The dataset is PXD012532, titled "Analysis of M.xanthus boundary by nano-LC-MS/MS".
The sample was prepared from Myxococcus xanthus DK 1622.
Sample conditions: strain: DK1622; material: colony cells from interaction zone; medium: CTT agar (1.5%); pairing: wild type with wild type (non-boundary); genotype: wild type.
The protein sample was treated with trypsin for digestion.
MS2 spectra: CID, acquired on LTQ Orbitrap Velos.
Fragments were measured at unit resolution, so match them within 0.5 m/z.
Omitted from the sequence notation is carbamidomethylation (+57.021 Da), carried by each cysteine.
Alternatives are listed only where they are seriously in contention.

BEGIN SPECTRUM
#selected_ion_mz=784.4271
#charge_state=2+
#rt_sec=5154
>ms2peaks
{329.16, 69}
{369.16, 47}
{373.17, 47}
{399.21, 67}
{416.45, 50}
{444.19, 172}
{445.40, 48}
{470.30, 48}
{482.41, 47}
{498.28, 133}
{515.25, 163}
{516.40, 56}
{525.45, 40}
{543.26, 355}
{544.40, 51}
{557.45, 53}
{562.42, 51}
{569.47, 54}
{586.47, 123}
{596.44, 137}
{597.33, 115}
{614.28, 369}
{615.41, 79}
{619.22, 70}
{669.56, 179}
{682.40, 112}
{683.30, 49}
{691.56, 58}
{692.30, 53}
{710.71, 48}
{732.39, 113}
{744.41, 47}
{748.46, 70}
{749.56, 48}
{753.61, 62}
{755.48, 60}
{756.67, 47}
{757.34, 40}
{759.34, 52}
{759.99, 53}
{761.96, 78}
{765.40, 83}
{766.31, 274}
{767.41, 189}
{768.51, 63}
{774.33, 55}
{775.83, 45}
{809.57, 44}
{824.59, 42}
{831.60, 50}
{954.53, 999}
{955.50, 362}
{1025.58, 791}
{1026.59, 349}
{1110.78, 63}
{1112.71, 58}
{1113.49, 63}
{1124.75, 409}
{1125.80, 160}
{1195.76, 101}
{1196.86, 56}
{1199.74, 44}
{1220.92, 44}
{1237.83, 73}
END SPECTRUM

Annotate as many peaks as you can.
369.16 [y3 +HGR], 482.41 [y4 +I], 597.33 [y5 +D], 744.41 [y6 +F], 954.53 [y8 +PL], 1025.58 [y9 +A], 1124.75 [y10 +V], 1195.76 [y11 +A], 682.40 [y13^2 +PA], 373.17 [b4], 444.19 [b5 +A], 543.26 [b6 +V], 614.28 [b7 +A], 824.59 [b9 +PL], 1199.74 [b12 +FDI], 596.44 [b7-18], 515.25 [a6], 544.40 [b6 M+1], 615.41 [b7 M+1], 955.50 [y8 M+1], 1026.59 [y9 M+1], 1125.80 [y10 M+1], 1196.86 [y11 M+1]

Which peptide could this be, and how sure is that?
FGPAAVAPLFDIHGR
Assignment confidence: 0.99

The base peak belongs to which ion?
The annotation at m/z 954.53 is y8, which stands for the last 8 residues (PLFDIHGR), charge 1+.

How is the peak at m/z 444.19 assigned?
The identity of the m/z 444.19 peak is b5: the first 5 residues (FGPAA), charge 1+.

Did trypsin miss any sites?
No.

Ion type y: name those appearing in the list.
y3, y4, y5, y6, y8, y9, y10, y11 and y13.